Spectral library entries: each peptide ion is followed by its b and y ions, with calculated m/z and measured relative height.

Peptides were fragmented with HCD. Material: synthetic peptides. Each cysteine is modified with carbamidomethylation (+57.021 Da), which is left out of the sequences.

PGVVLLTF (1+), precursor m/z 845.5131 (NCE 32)
[155.081,19] b2+
[166.086,5] y1+
[254.150,91] b3+
[267.134,6] y2+
[353.218,100] b4+
[466.302,93] b5+
[579.386,27] b6+
[680.434,5] b7+

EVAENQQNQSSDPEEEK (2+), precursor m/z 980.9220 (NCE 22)
[147.113,10] y1+
[276.155,14] y2+
[300.155,3] b3+
[405.198,17] y3+
[429.198,10] b4+
[543.241,10] b5+
[631.293,100] y5+
[671.299,14] b6+
[746.320,31] y6+
[766.827,17] y13++
[799.358,14] b7+
[831.348,28] y14++
[833.352,24] y7+
[866.866,69] y15++
[913.401,10] b8+
[920.384,48] y8+
[1041.460,14] b9+
[1048.443,14] y9+
[1128.492,7] b10+
[1162.486,34] y10+
[1215.524,7] b11+
[1290.544,21] y11+
[1330.551,34] b12+
[1418.603,10] y12+
[1532.646,14] y13+
[1556.646,7] b14+
[1685.688,3] b15+

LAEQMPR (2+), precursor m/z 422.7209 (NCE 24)
[175.119,3] y1+
[185.128,47] b2+
[266.139,1] y4++
[272.172,30] y2+
[314.171,7] b3+
[330.660,5] y5++
[366.179,4] y6++
[403.212,21] y3+
[442.230,3] b4+
[531.271,37] y4+
[573.270,1] b5+
[660.313,100] y5+
[731.350,65] y6+

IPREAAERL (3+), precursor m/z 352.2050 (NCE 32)
[132.102,4] y1+
[288.203,6] y2+
[417.246,4] y3+
[422.735,6] y7++
[462.257,2] b8++
[471.262,100] y8++
[488.283,5] y4+
[559.320,7] y5+
[688.362,12] y6+

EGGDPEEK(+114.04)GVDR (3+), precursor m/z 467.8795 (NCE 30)
[175.119,11] y1+
[290.146,10] y2+
[344.690,18] y5++
[359.120,2] b4+
[389.214,9] y3+
[409.212,4] y6++
[446.236,54] y4+
[522.259,100] y8++
[579.773,2] y9++
[636.794,2] y11++
[688.374,6] y5+
[817.416,11] y6+
[946.459,8] y7+
[1043.512,2] y8+

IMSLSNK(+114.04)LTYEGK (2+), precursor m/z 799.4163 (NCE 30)
[147.113,5] y1+
[204.134,51] y2+
[245.132,48] b2+
[332.164,51] b3+
[333.177,31] y3+
[496.240,42] y4+
[577.296,24] y9++
[597.288,64] y5+
[633.838,12] y10++
[646.323,3] b6+
[677.354,35] y11++
[710.372,51] y6+
[742.874,39] y12++
[888.461,10] b7+
[952.510,23] y7+
[1001.545,4] b8+
[1066.553,40] y8+
[1102.593,7] b9+
[1153.585,100] y9+
[1266.669,22] y10+
[1353.701,74] y11+
[1484.741,9] y12+

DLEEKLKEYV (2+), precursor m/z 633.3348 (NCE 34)
[118.086,24] y1+
[229.118,100] b2+
[281.150,67] y2+
[358.161,28] b3+
[390.237,2] y6++
[410.192,2] y3+
[428.742,1] b7++
[454.758,3] y7++
[487.203,10] b4+
[493.264,10] b8++
[519.279,9] y8++
[538.287,17] y4+
[574.795,12] b9++
[575.821,9] y9++
[615.298,4] b5+
[651.371,9] y5+
[728.383,11] b6+
[779.466,10] y6+
[856.477,4] b7+
[908.509,11] y7+
[985.520,9] b8+
[1037.551,9] y8+

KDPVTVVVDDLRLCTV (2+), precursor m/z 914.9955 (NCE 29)
[118.086,8] y1+
[219.134,13] y2+
[244.129,69] b2+
[341.182,10] b3+
[440.250,35] b4+
[492.249,6] y4+
[541.298,20] b5+
[640.366,41] b6+
[648.350,9] y5+
[739.435,27] b7+
[761.434,77] y6+
[793.435,45] y14++
[805.932,14] b14++
[838.503,10] b8+
[856.456,19] b15++
[876.461,25] y7+
[991.488,61] y8+
[1068.557,23] b10+
[1090.556,94] y9+
[1189.625,100] y10+
[1288.693,51] y11+
[1389.741,54] y12+
[1488.809,9] y13+

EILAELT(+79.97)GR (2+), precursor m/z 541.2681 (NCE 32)
[175.119,10] y1+
[232.140,37] y2+
[243.134,62] b2+
[356.218,12] b3+
[413.154,5] y3+
[420.205,6] y7++
[526.238,17] y4+
[655.281,31] y5+
[726.318,100] y6+
[839.402,68] y7+